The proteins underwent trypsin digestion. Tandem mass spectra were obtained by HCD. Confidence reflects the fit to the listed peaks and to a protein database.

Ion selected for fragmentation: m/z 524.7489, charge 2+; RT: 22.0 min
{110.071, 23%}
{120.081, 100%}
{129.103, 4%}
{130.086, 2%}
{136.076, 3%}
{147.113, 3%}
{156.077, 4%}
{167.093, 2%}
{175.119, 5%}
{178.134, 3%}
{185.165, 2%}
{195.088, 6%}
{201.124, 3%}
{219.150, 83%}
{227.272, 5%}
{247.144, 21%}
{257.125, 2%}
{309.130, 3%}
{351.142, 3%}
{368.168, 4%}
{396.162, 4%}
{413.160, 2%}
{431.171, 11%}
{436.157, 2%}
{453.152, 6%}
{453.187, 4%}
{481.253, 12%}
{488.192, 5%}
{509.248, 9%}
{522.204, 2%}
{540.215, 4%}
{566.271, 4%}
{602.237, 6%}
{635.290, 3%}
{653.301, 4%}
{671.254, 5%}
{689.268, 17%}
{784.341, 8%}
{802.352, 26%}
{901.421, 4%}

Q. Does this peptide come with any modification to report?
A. Nope.

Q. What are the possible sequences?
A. FVLSNGHGSM - 0.99

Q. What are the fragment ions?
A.
- 120.081: Imm-F
- 219.150: a2
- 802.352: y8
- 110.071: Imm-H
- 247.144: b2
- 689.268: y7
- 431.171: y4
- 784.341: y8-H2O
- 195.088: GH internal
- 602.237: y6
- 671.254: y7-H2O
- 488.192: y5
- 396.162: SNGH internal
- 901.421: y9
- 309.130: NGH internal
- 201.124: LS internal
- 167.093: GH-CO internal
- 413.160: y4-H2O

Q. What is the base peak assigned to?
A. mz=120.081; ion=Imm-F; description=the immonium ion of phenylalanine

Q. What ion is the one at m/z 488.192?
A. That peak, m/z 488.192, is y5: the last 5 residues (GHGSM), charge 1+.

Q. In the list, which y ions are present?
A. y4, y5, y6, y7, y8 and y9.

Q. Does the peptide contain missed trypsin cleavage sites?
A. It has none.